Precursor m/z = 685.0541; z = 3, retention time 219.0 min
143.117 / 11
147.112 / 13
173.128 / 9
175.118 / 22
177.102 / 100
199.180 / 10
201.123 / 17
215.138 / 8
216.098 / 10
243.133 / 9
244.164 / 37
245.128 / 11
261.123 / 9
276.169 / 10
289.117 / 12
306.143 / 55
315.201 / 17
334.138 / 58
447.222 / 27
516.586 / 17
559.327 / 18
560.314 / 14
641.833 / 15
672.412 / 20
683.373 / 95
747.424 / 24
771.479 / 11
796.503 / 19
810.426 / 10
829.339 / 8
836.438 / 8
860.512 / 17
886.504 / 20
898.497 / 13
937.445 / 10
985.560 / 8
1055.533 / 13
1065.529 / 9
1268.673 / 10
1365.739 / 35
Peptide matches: {"[Carbamidomethyl]-FELIKPPADVDVLMIAPK": "65%", "FE[Carbamidomethyl]LIKPPADVDVLMIAPK": "10%"}
Localization is not certain.
Precursor neutral mass: 2052.140 Da
Assignments (first sequence):
* 177.102 = a1
* 683.373 = y13^2
* 334.138 = b2
* 306.143 = a2
* 244.164 = y2
* 1365.739 = y13
* 447.222 = b3
* 747.424 = y14^2
* 672.412 = y6
* 886.504 = y8
* 559.327 = y5
* 315.201 = y3
* 860.512 = y16^2
* 641.833 = b11^2
* 560.314 = b4
* 147.112 = y1
* 771.479 = y7
* 1268.673 = y12
* 243.133 = int. EL
* 985.560 = y9
* 215.138 = int. EL-CO

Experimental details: Recorded for this sample: organism: Synechococcus; treatment: cyanophage infection. Protease used: trypsin. Mass spectrometer Q Exactive, fragmentation HCD.